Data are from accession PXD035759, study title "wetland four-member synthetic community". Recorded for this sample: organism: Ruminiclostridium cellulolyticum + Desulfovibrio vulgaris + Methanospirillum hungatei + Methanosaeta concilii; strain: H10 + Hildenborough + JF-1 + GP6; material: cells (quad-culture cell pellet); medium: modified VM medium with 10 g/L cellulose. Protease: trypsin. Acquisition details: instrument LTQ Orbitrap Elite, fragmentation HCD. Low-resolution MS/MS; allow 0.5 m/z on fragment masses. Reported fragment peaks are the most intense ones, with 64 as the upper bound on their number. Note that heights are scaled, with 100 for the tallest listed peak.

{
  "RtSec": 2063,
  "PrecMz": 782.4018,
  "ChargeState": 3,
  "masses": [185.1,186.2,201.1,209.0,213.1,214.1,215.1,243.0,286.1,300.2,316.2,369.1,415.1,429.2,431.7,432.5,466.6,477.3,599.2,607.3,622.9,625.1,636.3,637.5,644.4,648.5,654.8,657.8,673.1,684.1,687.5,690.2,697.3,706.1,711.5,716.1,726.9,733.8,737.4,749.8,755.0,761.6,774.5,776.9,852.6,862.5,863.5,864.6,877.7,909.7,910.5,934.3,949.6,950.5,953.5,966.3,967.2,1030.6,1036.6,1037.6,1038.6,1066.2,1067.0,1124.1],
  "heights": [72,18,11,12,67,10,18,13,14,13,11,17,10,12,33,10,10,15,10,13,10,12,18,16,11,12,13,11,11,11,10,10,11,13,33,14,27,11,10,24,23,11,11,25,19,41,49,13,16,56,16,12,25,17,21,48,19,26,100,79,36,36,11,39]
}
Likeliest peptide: VDAEINSSVHVLKPGQTM[+15.9949]TFR
Probability: 0.90
Not ruled out: none
PTMs: oxidation on M18 | Molecular formula: C101H165N29O33S | Calculated monoisotopic mass: 2344.1845 Da | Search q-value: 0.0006 | Protein match: cellulase (Ccel_0429, B8I5Z5) | Location: 757-777 | Stretches of unproven order: V1-D2, S7-V9, H10-K13, P14-R21
Peak assignments: b2 = 215.1, b3 = 286.1, b4 = 415.1, y8++ = 477.3, b13++ = 697.3, y19+++ or b7-H2O = 711.5, y12++ = 716.1, y15++ = 852.6, y16++ = 909.7, y8 = 953.5, y17++ = 966.3, y18++ = 1030.6, y19++ = 1066.2